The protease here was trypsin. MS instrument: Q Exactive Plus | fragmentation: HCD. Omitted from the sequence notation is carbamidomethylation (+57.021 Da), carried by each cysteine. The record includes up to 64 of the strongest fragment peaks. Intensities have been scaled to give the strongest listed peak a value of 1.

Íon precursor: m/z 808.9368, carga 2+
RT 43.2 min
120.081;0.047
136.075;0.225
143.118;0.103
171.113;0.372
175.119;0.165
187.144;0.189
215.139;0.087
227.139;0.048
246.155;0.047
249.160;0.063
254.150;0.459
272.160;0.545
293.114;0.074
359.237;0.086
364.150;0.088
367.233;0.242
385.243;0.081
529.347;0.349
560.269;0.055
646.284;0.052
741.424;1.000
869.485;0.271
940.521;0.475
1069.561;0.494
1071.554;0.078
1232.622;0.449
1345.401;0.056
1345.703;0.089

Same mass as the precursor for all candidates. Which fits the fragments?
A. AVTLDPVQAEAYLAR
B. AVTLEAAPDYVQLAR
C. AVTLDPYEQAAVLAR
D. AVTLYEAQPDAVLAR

Chosen: D (AVTLYEAQPDAVLAR).

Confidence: 99%
Annotation: 175.119 is y1, 246.155 is y2, 359.237 is y3, 529.347 is y5, 741.424 is y7, 869.485 is y8, 940.521 is y9, 1069.561 is y10, 1232.622 is y11, 1345.703 is y12, 171.113 is b2, 272.160 is b3, 385.243 is b4, 254.150 is b3-H2O, 367.233 is b4-H2O, 143.118 is a2, 187.144 is internal-TL-CO, 215.139 is internal-TL, 293.114 is internal-YE, 364.150 is internal-YEA, 136.075 is immonium Y